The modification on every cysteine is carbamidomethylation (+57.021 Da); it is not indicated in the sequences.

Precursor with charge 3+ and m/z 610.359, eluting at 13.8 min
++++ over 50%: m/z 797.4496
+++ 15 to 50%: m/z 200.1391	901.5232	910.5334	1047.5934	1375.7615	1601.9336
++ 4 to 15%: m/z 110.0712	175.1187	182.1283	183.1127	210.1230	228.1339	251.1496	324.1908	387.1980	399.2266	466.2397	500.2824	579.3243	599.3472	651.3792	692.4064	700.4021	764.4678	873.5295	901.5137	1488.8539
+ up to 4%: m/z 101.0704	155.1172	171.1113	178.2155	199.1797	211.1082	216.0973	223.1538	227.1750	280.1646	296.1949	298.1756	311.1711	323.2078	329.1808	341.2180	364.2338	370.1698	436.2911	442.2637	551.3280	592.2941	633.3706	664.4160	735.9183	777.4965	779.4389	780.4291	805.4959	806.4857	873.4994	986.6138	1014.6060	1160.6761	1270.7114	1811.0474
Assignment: QVLLSQLHLPTVLPDR - confident
Mods: none; Molecular formula: C83H141N23O23; Monoisotopic mass: 1828.0571 Da; Bonds covered: 12 of 15; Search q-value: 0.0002; Precursor neutral mass: 1828.055 Da; Residues whose order the peaks leave open: Q1-V2, S5-Q6, P14-D15
Fragment assignments: 101.0704 = a1+, 110.0712 = imm H, 175.1187 = y1+, 199.1797 = int LL-CO, 200.1391 = a2+, 210.1230 = b2-H2O+, 211.1082 = b2-NH3+, 216.0973 = int SQ, 223.1538 = int LH-CO, 227.1750 = int LL, 228.1339 = b2+, 251.1496 = int LH, 280.1646 = int PTV-H2O, 298.1756 = int PTV, 311.1711 = int LSQ-H2O, 323.2078 = b3-H2O+, 324.1908 = b3-NH3+, 329.1808 = int LSQ, 341.2180 = b3+, 364.2338 = int LHL, 370.1698 = y3-NH3+, 387.1980 = y3+, 399.2266 = y7++, 436.2911 = b4-H2O+, 442.2637 = int LLSQ, 466.2397 = int SQLH, 500.2824 = y4+, 599.3472 = y5+, 651.3792 = b6-H2O+, 700.4021 = y6+, 735.9183 = y13-H2O++, 764.4678 = b7-H2O+, 779.4389 = y7-H2O+, 780.4291 = y7-NH3+, 797.4496 = y7+, 901.5232 = b8-H2O+, 910.5334 = y8+, 1014.6060 = b9-H2O+, 1047.5934 = y9+, 1160.6761 = y10+, 1375.7615 = y12+, 1488.8539 = y13+, 1601.9336 = y14+

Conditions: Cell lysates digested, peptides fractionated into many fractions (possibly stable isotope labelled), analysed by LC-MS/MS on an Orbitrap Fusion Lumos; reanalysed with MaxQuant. The sample: material: cells. The proteins were cleaved with trypsin. Analysis was carried out on Orbitrap Fusion Lumos.